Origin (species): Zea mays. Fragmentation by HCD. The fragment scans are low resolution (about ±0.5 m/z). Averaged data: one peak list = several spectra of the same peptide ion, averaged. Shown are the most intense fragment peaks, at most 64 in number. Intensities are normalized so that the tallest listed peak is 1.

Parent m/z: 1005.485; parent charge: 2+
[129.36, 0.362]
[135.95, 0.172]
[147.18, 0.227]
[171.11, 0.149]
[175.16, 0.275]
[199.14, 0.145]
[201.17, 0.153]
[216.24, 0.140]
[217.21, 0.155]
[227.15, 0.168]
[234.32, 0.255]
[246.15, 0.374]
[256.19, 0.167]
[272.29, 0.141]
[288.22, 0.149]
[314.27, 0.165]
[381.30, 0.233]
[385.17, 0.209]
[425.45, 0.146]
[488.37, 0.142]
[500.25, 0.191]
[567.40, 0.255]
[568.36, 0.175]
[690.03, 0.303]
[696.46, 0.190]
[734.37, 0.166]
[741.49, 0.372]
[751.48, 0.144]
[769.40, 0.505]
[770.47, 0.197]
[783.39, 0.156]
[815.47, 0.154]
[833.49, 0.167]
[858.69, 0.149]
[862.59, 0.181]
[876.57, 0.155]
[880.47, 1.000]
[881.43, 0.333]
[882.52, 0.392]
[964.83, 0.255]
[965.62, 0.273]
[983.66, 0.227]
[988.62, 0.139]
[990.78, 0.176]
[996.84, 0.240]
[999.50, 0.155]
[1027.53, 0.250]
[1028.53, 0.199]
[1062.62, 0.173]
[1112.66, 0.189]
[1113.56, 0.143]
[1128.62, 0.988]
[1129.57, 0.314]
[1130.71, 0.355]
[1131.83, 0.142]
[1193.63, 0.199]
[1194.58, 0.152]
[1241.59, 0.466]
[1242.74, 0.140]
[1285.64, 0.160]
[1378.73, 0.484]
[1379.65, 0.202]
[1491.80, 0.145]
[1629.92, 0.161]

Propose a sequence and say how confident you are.
MNVSSLHITFPSEGEFSK, 0.99

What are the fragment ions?
147.18: y1
234.32: y2
381.30: y3
567.40: y5
696.46: y6
783.39: y7
880.47: y8
1027.53: y9
1128.62: y10
1241.59: y11
1378.73: y12
690.03: y12++
1491.80: y13
833.49: y15++
246.15: b2
769.40: b7
882.52: b8
983.66: b9
1130.71: b10
1629.92: b15
815.47: b15++
216.24: y2-H2O
217.21: y2-NH3
751.48: b7-H2O
965.62: b9-H2O
1112.66: b10-H2O
741.49: a7
996.84: precursor-H2O++
770.47: b7 13C
881.43: y8 13C
1028.53: y9 13C
1129.57: y10 13C
1131.83: b10 13C
1242.74: y11 13C
1379.65: y12 13C

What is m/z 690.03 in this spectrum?
Peak at m/z 690.03, assigned y12++: the last 12 residues (HITFPSEGEFSK), charge 2+.

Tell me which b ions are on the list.
b2, b7, b8, b9, b10 and b15.